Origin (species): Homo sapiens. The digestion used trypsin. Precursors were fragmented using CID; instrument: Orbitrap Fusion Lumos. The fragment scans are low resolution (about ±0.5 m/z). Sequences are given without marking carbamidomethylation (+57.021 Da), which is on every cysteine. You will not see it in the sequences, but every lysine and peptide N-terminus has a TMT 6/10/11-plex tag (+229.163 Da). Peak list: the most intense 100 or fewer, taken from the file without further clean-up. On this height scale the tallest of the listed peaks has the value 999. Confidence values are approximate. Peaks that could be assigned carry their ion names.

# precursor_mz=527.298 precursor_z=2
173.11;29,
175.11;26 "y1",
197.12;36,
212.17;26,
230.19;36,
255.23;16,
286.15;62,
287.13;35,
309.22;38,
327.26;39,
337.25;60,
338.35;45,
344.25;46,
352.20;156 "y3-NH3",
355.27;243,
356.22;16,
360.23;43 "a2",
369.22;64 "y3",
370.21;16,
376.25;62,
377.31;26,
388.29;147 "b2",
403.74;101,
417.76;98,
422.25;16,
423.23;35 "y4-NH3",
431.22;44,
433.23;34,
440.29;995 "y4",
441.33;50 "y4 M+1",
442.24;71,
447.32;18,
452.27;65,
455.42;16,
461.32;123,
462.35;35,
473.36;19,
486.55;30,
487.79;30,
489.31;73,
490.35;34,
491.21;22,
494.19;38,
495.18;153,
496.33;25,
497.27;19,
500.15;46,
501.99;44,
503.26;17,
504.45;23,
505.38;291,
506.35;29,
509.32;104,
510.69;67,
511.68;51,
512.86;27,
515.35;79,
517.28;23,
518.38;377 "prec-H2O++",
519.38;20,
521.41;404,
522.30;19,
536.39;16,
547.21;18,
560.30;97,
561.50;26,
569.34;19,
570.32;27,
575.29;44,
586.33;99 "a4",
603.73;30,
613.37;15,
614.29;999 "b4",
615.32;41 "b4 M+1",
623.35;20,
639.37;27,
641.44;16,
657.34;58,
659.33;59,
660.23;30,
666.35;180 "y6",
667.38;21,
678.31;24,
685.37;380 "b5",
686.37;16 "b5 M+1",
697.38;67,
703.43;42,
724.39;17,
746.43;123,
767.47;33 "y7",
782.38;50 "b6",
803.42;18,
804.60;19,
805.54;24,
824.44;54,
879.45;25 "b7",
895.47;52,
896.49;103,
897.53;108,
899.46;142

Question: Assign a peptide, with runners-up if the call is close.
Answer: GTPEAPPR, probability 0.99

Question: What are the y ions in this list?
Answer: y1, y3, y4, y6 and y7.

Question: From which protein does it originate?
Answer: EH domain-binding protein 1-like protein 1 (EHBP1L1, Q8N3D4), residues 453 to 460.

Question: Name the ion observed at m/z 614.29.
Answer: The signal at m/z 614.29 is annotated b4: the first 4 residues (GTPE), charge 1+.

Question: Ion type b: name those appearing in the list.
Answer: b2, b4, b5, b6 and b7.